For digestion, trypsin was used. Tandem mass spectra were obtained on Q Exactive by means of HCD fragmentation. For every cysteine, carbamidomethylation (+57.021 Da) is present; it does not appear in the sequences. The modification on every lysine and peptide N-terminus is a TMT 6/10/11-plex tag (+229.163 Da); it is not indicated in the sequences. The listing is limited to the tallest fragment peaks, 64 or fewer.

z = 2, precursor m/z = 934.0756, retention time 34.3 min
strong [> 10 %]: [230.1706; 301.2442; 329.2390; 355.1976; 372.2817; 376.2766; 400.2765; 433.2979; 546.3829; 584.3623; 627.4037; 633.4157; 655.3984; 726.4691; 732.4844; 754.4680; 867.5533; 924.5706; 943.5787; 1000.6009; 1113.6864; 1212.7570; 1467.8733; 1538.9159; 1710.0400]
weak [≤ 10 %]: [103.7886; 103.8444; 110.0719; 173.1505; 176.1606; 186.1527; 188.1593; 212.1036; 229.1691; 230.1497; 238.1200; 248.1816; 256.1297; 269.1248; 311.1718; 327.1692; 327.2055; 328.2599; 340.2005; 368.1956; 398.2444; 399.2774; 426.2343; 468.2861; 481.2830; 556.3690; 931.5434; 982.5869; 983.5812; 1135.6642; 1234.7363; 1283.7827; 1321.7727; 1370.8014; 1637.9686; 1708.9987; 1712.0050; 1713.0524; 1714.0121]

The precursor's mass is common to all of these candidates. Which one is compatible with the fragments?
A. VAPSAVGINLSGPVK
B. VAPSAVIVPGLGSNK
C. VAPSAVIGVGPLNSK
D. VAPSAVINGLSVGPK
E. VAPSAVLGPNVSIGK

(E)
Tally of matched b and y ions: 14 for A, 14 for B, 16 for C, 14 for D and 22 for E.

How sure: 99%
Ion assignments: 212.1036 -> int(PN), 230.1706 -> intact tag, 238.1200 -> int(APS-H2O), 256.1297 -> int(APS), 269.1248 -> int(GPN), 301.2442 -> a1, 311.1718 -> int(PNV), 327.1692 -> int(APSA), 329.2390 -> b1, 355.1976 -> int(PSAV), 368.1956 -> int(GPNV), 372.2817 -> a2, 376.2766 -> y1, 400.2765 -> b2, 433.2979 -> y2, 468.2861 -> int(PSAVL), 546.3829 -> y3, 556.3690 -> a4, 584.3623 -> b4, 627.4037 -> a5, 633.4157 -> y4, 655.3984 -> b5, 726.4691 -> a6, 732.4844 -> y5, 754.4680 -> b6, 867.5533 -> b7, 924.5706 -> b8, 943.5787 -> y7, 982.5869 -> y8-H2O, 983.5812 -> y8-NH3, 1000.6009 -> y8, 1113.6864 -> y9, 1135.6642 -> b10, 1212.7570 -> y10, 1234.7363 -> b11, 1283.7827 -> y11, 1321.7727 -> b12, 1467.8733 -> y13, 1538.9159 -> y14